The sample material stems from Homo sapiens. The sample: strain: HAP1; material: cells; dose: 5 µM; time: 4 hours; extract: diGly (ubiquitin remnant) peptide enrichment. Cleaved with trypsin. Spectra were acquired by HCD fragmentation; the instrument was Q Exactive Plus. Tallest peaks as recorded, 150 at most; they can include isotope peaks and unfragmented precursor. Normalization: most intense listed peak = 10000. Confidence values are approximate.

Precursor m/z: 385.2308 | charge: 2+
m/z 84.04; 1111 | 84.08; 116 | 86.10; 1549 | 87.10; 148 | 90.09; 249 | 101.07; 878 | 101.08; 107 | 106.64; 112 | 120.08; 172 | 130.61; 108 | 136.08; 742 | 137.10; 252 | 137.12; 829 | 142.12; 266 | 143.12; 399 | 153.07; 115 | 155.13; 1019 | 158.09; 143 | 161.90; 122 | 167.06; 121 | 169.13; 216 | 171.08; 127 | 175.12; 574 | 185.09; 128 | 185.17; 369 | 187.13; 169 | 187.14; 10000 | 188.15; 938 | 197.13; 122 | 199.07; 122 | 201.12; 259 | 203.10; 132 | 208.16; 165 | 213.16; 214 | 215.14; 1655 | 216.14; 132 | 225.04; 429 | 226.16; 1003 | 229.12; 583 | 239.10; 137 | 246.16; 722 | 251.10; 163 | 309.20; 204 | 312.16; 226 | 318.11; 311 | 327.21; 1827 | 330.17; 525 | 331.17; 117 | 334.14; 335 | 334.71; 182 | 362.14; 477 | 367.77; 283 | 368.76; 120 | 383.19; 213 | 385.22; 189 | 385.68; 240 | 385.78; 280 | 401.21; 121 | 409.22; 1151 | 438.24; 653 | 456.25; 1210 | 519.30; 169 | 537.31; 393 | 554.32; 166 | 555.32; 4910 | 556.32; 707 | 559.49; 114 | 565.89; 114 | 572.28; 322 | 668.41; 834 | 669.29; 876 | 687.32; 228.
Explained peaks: y_1 155.13; y_2 226.16; y_3 327.21; y_4 456.25; y_5 555.32; y_6 668.41; y_6(2+) 334.71; b_2 215.14; y_1-18 137.12; y_2-18 208.16; y_3-18 309.20; y_4-18 438.24; y_5-18 537.31; b_2-18 197.13; a_2 187.14; internal LV-28 185.17; internal VE-28 201.12; internal LV 213.16; internal VE 229.12; internal VET-18 312.16; internal VET 330.17; internal VETA 401.21; imm. E-18 84.04; imm. L/I 86.10; imm. L/I M+1 87.10; a_2 M+1 188.15; b_2 M+1 216.14; internal VET M+1 331.17; y_5 M+1 556.32
Likeliest peptide: TLVETAK(+8) (firm)
Mods: a heavy SILAC label on K7
Molecular formula: C27[13C]6H60N6[15N]2O12
Monoisotopic mass: 768.4473 Da
Error: -0.3 ppm
Share of listed intensity explained: 72%
Bond coverage: 6 of 6
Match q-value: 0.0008
Observed mass: 768.447 Da
Residues the ladder does not order: none